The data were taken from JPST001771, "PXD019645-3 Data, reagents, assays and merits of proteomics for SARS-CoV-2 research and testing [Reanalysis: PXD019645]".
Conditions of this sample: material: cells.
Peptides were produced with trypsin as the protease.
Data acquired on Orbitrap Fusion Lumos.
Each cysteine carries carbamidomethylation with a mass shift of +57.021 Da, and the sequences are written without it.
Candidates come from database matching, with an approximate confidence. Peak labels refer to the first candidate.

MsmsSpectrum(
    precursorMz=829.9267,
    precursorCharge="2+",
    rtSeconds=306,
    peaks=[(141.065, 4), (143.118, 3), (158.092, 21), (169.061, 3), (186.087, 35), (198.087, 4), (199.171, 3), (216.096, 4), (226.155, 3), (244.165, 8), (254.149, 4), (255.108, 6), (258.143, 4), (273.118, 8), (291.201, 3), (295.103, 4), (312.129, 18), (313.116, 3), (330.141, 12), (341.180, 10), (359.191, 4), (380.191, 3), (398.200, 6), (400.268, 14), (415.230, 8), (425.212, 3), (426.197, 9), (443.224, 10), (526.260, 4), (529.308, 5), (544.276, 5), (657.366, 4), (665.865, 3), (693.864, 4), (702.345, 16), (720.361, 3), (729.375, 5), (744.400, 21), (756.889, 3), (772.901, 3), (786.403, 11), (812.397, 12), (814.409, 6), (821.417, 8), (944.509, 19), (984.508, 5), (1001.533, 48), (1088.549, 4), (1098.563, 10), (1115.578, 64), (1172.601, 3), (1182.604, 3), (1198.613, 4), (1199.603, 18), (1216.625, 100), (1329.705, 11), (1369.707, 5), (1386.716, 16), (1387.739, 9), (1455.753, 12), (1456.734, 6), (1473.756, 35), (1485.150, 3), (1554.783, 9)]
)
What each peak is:
ion	m/z
y2 +PK	244.165
y3 +R	400.268
y4 +E	529.308
y5 +Q	657.366
y6 +S	744.400
y8 +LS	944.509
y9 +G	1001.533
y10 +N	1115.578
y11 +T	1216.625
y12 +L	1329.705
y13 +G	1386.716
y13^2	693.864
y14 +S	1473.756
y15^2 +A	772.901
b2 +NA	186.087
b3 +S	273.118
b4 +G	330.141
b5 +L	443.224
b6 +T	544.276
y2-H2O	226.155
y7-NH3	814.409
y9-NH3	984.508
y10-NH3	1098.563
y11-H2O	1198.613
y11-NH3	1199.603
y13-NH3	1369.707
y14-H2O	1455.753
y14-NH3	1456.734
b2-NH3	169.061
b3-H2O	255.108
b4-H2O	312.129
b4-NH3	313.116
b5-H2O	425.212
b5-NH3	426.197
b6-H2O	526.260
a2	158.092
a5	415.230
precursor-NH3^2	821.417
int. TN-H2O	198.087
int. TN	216.096
int. SGL	258.143
int. SGLT	359.191
Proposed peptide: NASGLTNGLSSQERPK
Confidence in the match: 99%
Other contenders: none in contention
Calculated mass: 1657.8384 Da; Error: +0.3 ppm; Matched intensity: 83%; Bonds covered: 13 of 15; Observed mass: 1657.839 Da